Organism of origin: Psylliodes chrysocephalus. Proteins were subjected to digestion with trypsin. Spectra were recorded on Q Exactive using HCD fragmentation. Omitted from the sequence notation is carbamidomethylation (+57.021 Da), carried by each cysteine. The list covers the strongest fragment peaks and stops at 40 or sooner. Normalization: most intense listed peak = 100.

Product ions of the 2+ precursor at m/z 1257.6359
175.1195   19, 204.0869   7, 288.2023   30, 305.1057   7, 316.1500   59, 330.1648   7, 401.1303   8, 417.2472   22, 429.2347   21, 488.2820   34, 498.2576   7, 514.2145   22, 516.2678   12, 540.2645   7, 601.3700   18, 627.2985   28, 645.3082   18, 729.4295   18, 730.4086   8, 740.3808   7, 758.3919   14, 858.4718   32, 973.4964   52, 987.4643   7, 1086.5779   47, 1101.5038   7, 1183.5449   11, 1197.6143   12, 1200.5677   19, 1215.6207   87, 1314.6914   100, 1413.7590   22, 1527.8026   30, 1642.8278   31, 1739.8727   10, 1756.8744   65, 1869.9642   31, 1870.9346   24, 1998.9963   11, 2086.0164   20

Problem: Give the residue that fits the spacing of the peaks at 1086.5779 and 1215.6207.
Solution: The gap comes to 129.0428. The residue that fits is glutamate (E), residue mass 129.0426.

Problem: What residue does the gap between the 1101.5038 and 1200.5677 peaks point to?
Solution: The gap is 99.0639, which matches valine (V), residue mass 99.0684.

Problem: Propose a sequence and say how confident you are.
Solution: SDLLSELNDNVVELDEQLAELR
Confidence: high
Other possibilities: none in contention

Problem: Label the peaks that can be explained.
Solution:
175.12 y1
288.20 y2
316.15 b3
330.16 int. LSE
417.25 y3
429.23 b4
488.28 y4
498.26 b5-H2O
516.27 b5
601.37 y5
627.30 b6-H2O
645.31 b6
729.43 y6
740.38 b7-H2O
758.39 b7
858.47 y7
973.50 y8
987.46 b9
1086.58 y9
1101.50 b10
1183.54 b11-NH3
1197.61 y10-H2O
1200.57 b11
1215.62 y10
1314.69 y11
1413.76 y12
1527.80 y13
1642.83 y14
1756.87 y15
1869.96 y16
1999.00 y17
2086.02 y18